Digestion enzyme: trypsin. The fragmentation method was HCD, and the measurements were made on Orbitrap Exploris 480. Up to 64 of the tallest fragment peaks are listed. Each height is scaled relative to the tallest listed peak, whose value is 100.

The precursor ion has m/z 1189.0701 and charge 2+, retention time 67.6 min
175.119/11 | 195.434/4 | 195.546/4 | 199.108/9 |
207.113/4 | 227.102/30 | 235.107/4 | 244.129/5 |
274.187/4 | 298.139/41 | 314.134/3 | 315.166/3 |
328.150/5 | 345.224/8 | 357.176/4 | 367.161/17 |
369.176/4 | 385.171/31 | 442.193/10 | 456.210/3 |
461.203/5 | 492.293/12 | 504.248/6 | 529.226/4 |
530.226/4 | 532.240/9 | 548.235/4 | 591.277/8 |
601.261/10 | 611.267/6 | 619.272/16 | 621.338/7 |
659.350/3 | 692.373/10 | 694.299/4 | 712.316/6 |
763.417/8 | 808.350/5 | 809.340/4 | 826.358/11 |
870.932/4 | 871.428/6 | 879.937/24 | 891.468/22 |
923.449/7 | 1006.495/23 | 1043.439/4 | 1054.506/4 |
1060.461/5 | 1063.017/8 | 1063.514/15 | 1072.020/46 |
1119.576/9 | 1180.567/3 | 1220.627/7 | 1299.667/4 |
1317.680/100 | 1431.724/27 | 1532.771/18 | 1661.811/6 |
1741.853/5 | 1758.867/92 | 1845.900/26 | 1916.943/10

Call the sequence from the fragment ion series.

The uncharged mass of the precursor at m/z 1189.0701 (2+) is 2376.126 Da.

y series (read from the C-terminus; start 19.018, water plus a proton):
y1 175.119: +156.101 = R
y2 274.187: +99.068 = V
y3 345.224: +71.037 = A
y4 492.293: +147.069 = F
y5 621.338: +129.045 = E
y6 692.373: +71.035 = A
y7 763.417: +71.044 = A
y8 891.468: +128.051 = Q
y9 1006.495: +115.027 = D
y10 1119.576: +113.081 = L/I
y11 1220.627: +101.051 = T
y12 1317.680: +97.053 = P
y13 1431.724: +114.044 = N
y14 1532.771: +101.047 = T
y15 1661.811: +129.040 = E
y16 1758.867: +97.056 = P
y17 1845.900: +87.033 = S
y18 1916.943: +71.043 = A
Between the last y ion and the whole peptide (MH+): 460.19 = a gap, left open

We read the b series from the N-terminus, starting from a proton (1.007):
b2 235.107: +234.100 = a mass that would fit A + Y, or F + S, or H + P
b4 461.203: +226.096 = a mass that would fit E + P
b5 532.240: +71.037 = A
b6 619.272: +87.032 = S
b 1060.461: +441.189 = a gap, left open

Reading, N- to C-terminus: <gap 234.100><gap 226.096>ASPETNPTLDQAAEFAVR (unresolved stretches are given as masses). L = Leu or Ile.

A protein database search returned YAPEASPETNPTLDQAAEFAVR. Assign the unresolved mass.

234.100 = YA (calculated 234.100)
226.096 = PE (calculated 226.095)
Total: 2376.123 Da calculated, 2376.126 Da from the precursor.

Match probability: 99%
Annotation: y1 (175.119), int. PT (199.108), a2 (207.113), int. PE (227.102), b2 (235.107), y2 (274.187), int. APE (298.139), int. SPE (314.134), int. PET (328.150), y3 (345.224), int. LDQ (357.176), int. APEA (369.176), int. PEAS (385.171), int. PETN (442.193), b4 (461.203), y4 (492.293), a5 (504.248), b5 (532.240), a6 (591.277), b6-H2O (601.261), int. PEASPE (611.267), b6 (619.272), y5 (621.338), y12^2+ (659.350), y6 (692.373), y7 (763.417), y16-H2O^2+ (870.932), y16-NH3^2+ (871.428), y16^2+ (879.937), y8 (891.468), y17^2+ (923.449), y9 (1006.495), b10-NH3 (1043.439), b10 (1060.461), y20-H2O^2+ (1063.017), y20-NH3^2+ (1063.514), y20^2+ (1072.020), y10 (1119.576), y11 (1220.627), y12-H2O (1299.667), y12 (1317.680), y13 (1431.724), y14 (1532.771), y15 (1661.811), y16-NH3 (1741.853), y16 (1758.867), y17 (1845.900), y18 (1916.943)